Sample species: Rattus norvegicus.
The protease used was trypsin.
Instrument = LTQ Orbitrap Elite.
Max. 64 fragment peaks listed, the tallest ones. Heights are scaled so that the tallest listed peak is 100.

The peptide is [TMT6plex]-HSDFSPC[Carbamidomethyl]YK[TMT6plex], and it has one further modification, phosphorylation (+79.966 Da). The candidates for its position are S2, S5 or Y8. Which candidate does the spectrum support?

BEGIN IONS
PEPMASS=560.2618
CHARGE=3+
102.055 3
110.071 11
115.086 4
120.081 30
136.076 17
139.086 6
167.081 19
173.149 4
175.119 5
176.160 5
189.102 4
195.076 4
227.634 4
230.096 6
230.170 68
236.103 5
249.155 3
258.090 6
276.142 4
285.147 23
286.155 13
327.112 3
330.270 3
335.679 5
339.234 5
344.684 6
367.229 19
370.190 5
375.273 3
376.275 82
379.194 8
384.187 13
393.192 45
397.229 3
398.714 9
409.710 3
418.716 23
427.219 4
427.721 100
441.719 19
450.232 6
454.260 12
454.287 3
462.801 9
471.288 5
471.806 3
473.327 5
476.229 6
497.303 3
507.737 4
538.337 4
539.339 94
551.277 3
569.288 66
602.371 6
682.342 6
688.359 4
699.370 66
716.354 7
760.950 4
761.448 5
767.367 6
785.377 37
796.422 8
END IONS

ion(s): b3(2+) at 285.147, b2 at 454.260 and b3 at 569.288 | fits: S5 | does not fit: S2. The fragment evidence, y4(2+) at 398.714, y2 at 539.339 and y3 at 699.370, agrees with S5 but not with Y8. Modified at S5: [TMT6plex]-HSDFS[Phospho]PC[Carbamidomethyl]YK[TMT6plex].

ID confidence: 99%
Assigned peaks: 110.071 Imm-H | 120.081 Imm-F | 136.076 Imm-Y | 227.634 b2(2+) | 230.096 PC[Carbamidomethyl]-CO internal | 230.170 intact tag | 258.090 PC[Carbamidomethyl] internal | 276.142 b3-H2O(2+) | 285.147 b3(2+) | 339.234 a1 | 367.229 b1 | 376.275 y1 | 393.192 b5-H3PO4(2+) | 398.714 y4(2+) | 441.719 b6-H3PO4(2+) | 454.260 b2 | 539.339 y2 | 551.277 b3-H2O | 569.288 b3 | 682.342 y3-NH3 | 688.359 a4 | 699.370 y3 | 716.354 b4 | 785.377 b5-H3PO4 | 796.422 y4